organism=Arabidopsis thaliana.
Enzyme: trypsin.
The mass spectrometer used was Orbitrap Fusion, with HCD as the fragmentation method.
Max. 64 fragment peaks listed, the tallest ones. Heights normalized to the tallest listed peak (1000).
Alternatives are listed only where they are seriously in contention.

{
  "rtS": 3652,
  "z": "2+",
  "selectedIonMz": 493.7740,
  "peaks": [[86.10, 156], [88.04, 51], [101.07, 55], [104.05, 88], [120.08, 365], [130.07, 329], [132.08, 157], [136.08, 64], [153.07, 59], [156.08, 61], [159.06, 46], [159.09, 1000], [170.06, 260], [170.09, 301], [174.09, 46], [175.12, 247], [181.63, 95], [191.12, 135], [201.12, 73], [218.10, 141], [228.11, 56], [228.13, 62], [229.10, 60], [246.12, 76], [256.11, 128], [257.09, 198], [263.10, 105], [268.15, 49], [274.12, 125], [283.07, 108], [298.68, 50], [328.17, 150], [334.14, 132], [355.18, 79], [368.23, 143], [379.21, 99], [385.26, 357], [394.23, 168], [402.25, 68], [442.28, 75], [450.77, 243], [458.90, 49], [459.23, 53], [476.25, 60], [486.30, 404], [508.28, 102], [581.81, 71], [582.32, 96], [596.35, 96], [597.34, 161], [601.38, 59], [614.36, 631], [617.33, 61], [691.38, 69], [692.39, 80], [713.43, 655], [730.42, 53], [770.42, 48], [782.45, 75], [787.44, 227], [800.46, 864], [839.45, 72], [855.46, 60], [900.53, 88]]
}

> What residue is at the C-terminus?
Arginine (R)

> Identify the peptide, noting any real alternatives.
WSVQTPLR
Probability: 99%

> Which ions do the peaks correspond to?
86.10 immonium L/I, 101.07 immonium Q, 159.09 immonium W, 175.12 y1+, 228.13 internal VQ, 246.12 a2+, 256.11 b2-H2O+, 274.12 b2+, 298.68 y5-H2O++, 355.18 b3-H2O+, 368.23 y3-NH3+, 385.26 y3+, 486.30 y4+, 596.35 y5-H2O+, 597.34 y5-NH3+, 614.36 y5+, 713.43 y6+, 782.45 y7-H2O+, 800.46 y7+